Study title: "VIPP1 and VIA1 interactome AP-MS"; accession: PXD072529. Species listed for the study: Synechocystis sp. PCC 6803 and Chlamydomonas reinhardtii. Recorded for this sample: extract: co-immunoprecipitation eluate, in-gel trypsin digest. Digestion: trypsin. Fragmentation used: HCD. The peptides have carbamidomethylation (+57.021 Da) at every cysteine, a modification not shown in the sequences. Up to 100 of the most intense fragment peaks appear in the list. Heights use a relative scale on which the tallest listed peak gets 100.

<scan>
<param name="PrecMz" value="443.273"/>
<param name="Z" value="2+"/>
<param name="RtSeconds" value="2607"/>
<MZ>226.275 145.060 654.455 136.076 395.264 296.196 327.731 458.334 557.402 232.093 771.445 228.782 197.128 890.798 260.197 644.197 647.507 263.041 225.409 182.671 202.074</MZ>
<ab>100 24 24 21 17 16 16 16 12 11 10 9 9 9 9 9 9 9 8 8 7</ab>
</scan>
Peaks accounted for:
| m/z | ion |
|---|---|
| 260.197 | y2 |
| 458.334 | y4 |
| 557.402 | y5 |
| 654.455 | y6 |
| 327.731 | y6²⁺ |
| 145.060 | b2 |
| 232.093 | b3 |
| 296.196 | int PVV |
| 395.264 | int PVVV |
Likeliest peptide: SGSPVVVLK - high, 99%
Elemental formula: C40H72N10O12; Theoretical neutral mass: 884.5331 Da; Explained intensity: 41%; Bond coverage: 5 of 8; Neutral mass: 884.531 Da; Order not shown by the fragments: S1-G2, L8-K9